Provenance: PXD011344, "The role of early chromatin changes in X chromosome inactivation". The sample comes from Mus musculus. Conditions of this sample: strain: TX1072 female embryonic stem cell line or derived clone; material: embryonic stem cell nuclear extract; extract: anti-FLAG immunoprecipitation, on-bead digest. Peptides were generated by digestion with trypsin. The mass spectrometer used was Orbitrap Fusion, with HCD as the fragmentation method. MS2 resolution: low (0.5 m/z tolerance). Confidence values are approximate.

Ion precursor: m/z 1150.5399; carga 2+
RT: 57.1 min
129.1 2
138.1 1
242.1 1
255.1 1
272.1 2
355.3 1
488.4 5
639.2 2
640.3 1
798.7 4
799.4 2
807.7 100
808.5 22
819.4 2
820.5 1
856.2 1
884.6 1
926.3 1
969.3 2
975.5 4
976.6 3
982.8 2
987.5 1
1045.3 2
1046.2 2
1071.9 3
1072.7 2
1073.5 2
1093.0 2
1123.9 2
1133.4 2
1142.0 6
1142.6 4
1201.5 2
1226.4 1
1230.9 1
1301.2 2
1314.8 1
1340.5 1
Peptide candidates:
- [Gln->pyro-Glu]-QSQSTGDPQGLQDRPSCFIPR (very likely)
Mods: cyclisation to pyroglutamate on the N-terminus
Monoisotopic mass: 2299.0651 Da
Precursor error: +0.0 ppm
Intensity explained: 56%
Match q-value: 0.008
From protein: Protein Shroom2 (Shroom2, A2ALU4)
Protein's organism: Mus musculus
Precursor neutral mass: 2299.065 Da
Peak labels:
ion	m/z
y(14)++	807.7
y(8)	975.5
y(8) M+1	976.6
y(7)	819.4
y(7) M+1	820.5